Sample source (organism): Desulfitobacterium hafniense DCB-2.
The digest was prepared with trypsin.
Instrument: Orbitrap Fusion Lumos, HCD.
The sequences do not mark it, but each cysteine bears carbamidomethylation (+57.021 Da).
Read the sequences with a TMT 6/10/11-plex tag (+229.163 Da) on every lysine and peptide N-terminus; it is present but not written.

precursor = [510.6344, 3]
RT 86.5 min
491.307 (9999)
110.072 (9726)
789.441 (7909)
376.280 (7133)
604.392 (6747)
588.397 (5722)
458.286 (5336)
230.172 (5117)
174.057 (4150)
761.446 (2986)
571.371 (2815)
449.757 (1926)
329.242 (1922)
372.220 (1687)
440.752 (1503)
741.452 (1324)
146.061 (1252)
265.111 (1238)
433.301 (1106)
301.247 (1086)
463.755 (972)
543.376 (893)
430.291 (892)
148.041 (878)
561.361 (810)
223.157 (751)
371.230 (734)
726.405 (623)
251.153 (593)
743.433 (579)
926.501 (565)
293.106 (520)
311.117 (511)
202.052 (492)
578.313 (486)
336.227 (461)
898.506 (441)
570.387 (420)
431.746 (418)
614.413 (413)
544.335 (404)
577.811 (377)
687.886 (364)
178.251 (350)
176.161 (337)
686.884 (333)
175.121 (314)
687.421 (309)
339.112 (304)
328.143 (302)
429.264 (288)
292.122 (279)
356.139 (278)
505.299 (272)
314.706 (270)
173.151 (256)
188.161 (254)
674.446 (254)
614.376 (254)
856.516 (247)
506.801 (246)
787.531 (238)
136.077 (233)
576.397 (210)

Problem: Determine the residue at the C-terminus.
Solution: K, that is, lysine.

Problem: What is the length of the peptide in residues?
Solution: Its length is 8 residues.

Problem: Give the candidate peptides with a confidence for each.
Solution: {"VELW(diox)HLDK": 0.90}

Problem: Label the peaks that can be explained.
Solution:
- y2, 491.307
- imm(H), 110.072
- b4, 789.441
- y1, 376.280
- y3, 604.392
- b2, 458.286
- whole tag, 230.172
- a4, 761.446
- b3, 571.371
- b1, 329.242
- y4, 741.452
- a1, 301.247
- b5++, 463.755
- a3, 543.376
- a2, 430.291
- HL-CO internal, 223.157
- y4++, 371.230
- HL internal, 251.153
- b5, 926.501
- b7++ isotope, 578.313
- a5, 898.506
- b7++, 577.811
- W(diox)H-CO internal, 328.143
- W(diox)H internal, 356.139

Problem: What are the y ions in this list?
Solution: y1, y2, y3 and y4.

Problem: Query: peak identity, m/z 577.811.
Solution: m/z 577.811 is identified as b7++, representing the first 7 residues (VELWHLD), charge 2+.

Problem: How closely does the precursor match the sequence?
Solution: The calculated value is m/z 510.6291, and the resulting error is +10.3 ppm.

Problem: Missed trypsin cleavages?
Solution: Count: 0.